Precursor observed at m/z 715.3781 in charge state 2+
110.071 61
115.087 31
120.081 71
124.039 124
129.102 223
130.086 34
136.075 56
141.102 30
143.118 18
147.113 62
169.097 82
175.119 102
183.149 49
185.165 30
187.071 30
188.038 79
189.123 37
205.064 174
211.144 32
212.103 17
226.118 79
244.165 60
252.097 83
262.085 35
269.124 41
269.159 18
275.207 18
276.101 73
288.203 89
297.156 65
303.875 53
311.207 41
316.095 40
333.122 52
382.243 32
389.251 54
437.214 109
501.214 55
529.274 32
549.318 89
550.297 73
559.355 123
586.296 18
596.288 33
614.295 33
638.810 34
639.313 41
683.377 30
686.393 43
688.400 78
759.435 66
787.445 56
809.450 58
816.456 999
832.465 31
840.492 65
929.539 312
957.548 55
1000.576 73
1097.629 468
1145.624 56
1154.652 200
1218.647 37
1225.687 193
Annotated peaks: y1 +R 175.119; y3 +LT 389.251; y5 +GI 559.355; y6 +E 688.400; y7 +A 759.435; y8 +G 816.456; y9 +I 929.539; y10 +A 1000.576; y11 +P 1097.629; y11++ 549.318; y12 +G 1154.652; y13 +A 1225.687; b2 +GM[Oxidation] 205.064; b3 +A 276.101; b4 +G 333.122; b6 +PA 501.214; b7 +I 614.295; b3-CH4SO 212.103; b4-CH4SO 269.124; b6-CH4SO 437.214; b7-CH4SO 550.297; b7-H2O 596.288; a7 586.296; p-CH4SO++ 683.377; internal PA-CO 141.102; internal PA 169.097; internal EG 187.071; internal AGP 226.118; internal AGPA 297.156
Proposed sequence: GM[Oxidation]AGPAIGAEGILTR
Reliability: 0.99
PTMs: oxidation on M2
Chemical formula: C60H104N18O20S
Calculated mass: 1428.7395 Da
Matched intensity: 67%
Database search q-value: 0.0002
Order taken from the database: G1-M2, G11-I12, L13-T14

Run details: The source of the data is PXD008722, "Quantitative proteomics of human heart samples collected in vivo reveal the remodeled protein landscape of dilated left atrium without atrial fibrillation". Biological source: Homo sapiens. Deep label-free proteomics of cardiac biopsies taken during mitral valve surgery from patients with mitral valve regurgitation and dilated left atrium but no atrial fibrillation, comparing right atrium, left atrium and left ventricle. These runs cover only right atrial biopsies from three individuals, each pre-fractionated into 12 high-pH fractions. Conditions of this sample: material: right atrium biopsy; clinical group: mitral valve regurgitation; fraction: 1. The protein sample was treated with trypsin for digestion. Mass spectrometer: Q Exactive. Fragmentation method: HCD.